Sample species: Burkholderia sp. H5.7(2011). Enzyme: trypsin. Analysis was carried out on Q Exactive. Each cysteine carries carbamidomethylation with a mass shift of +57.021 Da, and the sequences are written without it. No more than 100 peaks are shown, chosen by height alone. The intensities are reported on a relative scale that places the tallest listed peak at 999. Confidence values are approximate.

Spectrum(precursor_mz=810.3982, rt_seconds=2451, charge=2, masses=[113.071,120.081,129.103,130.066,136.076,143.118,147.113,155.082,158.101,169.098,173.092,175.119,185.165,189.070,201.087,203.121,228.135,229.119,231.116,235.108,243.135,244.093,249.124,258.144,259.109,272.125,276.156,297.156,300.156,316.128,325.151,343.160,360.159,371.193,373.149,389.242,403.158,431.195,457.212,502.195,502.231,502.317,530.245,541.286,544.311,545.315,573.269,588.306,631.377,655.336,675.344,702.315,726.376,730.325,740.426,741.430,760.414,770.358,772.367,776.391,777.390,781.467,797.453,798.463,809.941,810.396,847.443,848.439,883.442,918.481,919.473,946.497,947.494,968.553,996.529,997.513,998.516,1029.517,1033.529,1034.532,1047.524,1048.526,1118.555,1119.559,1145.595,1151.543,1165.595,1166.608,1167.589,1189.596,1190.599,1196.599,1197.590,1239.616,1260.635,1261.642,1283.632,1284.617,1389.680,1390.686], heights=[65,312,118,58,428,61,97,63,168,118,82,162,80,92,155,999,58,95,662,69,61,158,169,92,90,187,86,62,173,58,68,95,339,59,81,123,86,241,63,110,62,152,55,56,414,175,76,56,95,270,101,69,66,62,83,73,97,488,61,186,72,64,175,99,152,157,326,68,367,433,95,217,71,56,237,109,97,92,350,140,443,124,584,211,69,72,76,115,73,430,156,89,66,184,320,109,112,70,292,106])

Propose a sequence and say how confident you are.
MVEAAAEASEELLEK
Estimated probability: 0.99

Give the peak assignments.
129.10 y1-18, 147.11 y1, 173.09 internal EA-28, 201.09 internal EA, 203.12 a2, 229.12 internal VE, 231.12 b2, 243.14 internal EL, 258.14 y2-18, 272.13 internal EAA, 276.16 y2, 300.16 internal VEA, 343.16 internal EAAA, 360.16 b3, 371.19 internal VEAA, 389.24 y3, 431.20 b4, 502.23 b5, 502.32 y4, 573.27 b6, 702.32 b7, 760.41 y6, 810.40 precursor^2+, 847.44 y7, 848.44 y7 isotope, 918.48 y8, 1029.52 y9-18, 1047.52 y9, 1048.53 y9 isotope, 1118.56 y10, 1119.56 y10 isotope, 1189.60 y11, 1190.60 y11 isotope, 1260.64 y12, 1261.64 y12 isotope, 1389.68 y13, 1390.69 y13 isotope

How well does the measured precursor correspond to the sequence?
Error +3.6 ppm vs. calculated m/z 810.3953.

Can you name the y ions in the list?
y1, y2, y3, y4, y6, y7, y8, y9, y10, y11, y12 and y13.